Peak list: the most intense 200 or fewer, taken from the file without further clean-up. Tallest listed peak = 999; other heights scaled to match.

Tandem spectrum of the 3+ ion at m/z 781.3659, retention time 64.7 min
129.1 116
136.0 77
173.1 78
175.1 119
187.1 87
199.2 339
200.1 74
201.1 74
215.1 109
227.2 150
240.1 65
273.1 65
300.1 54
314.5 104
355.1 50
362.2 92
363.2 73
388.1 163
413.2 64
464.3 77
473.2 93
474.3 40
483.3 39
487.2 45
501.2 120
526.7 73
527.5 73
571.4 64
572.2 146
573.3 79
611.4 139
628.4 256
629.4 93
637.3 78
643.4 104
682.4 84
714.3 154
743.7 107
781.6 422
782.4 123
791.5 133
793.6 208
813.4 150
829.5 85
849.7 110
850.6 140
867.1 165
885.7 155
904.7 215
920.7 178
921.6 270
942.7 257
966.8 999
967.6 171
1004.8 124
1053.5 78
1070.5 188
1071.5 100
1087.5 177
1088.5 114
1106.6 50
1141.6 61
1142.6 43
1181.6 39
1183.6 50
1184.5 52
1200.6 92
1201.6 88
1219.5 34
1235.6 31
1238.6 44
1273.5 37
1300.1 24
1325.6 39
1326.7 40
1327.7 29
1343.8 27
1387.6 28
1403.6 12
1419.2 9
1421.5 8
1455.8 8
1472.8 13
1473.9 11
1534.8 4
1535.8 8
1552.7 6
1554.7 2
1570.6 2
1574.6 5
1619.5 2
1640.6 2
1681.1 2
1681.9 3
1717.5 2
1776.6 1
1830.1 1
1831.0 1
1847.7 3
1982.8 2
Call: LSGNEATVGNDTLQEVCFTSEK (confidence 99%)
Molecular formula: C97H156N26O39S; Monoisotopic mass: 2341.0744 Da; Mass error: +0.6 ppm; Matched intensity: 25%; Backbone bonds with an ion: 11 of 21; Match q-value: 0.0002; Protein: Telomere-associated protein RIF1 (Rif1, Q6PR54); Residues: 2049-2070; Measured neutral mass: 2341.076 Da
Assigned peaks: 921.6: y17 2+; 1070.5: y9; 885.7: y16 2+; 714.3: y6; 813.4: y7; 572.2: b6; 611.4: y5; 501.2: b5; 129.1: y1-H2O; 473.2: a5; 829.5: b9; 173.1: a2; 1053.5: y9-NH3; 464.3: y4; 201.1: b2; 240.1: b3-H2O; 571.4: b12-H2O 2+; 1141.6: b12-H2O; 355.1: b4-NH3; 1183.6: y10; 1142.6: b12-H2O isotope; 483.3: b5-H2O; 1570.6: y14

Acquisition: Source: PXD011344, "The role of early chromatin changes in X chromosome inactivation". Sample from Mus musculus. Sample conditions: strain: TX1072 female embryonic stem cell line or derived clone; material: embryonic stem cell nuclear extract; extract: anti-FLAG immunoprecipitation, on-bead digest. The protein sample was treated with trypsin for digestion. Fragmentation: HCD; instrument: Orbitrap Fusion. Fragment masses are of low resolution, good to about 0.5 m/z.